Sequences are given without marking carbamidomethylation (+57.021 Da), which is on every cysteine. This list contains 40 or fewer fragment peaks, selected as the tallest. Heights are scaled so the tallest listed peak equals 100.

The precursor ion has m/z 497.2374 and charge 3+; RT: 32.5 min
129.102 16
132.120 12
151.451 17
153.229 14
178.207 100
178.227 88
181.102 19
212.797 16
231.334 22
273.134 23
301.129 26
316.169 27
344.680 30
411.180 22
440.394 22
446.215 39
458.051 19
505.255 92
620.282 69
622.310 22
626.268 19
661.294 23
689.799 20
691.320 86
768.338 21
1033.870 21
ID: HYQK[GG]QADGLCR
Conf.: fairly high
PTMs: a diglycine remnant of ubiquitin on K4
Elemental formula: C61H96N22O20S
Calculated mass: 1488.6892 Da
Precursor mass error: +0.8 ppm
Explained intensity: 36%
Bonds covered: 4 of 10
Organism: Homo sapiens
Neutral mass: 1488.690 Da
Identified fragments:
- 273.134: a2+
- 301.129: b2+
- 411.180: b3-H2O+
- 505.255: y4+
- 620.282: y5+
- 691.320: y6+

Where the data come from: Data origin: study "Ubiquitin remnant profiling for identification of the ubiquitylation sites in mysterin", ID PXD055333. The sample material stems from Homo sapiens. Proteins were subjected to digestion with trypsin. For these measurements the instrument was Orbitrap Fusion Lumos and fragmentation was done by HCD.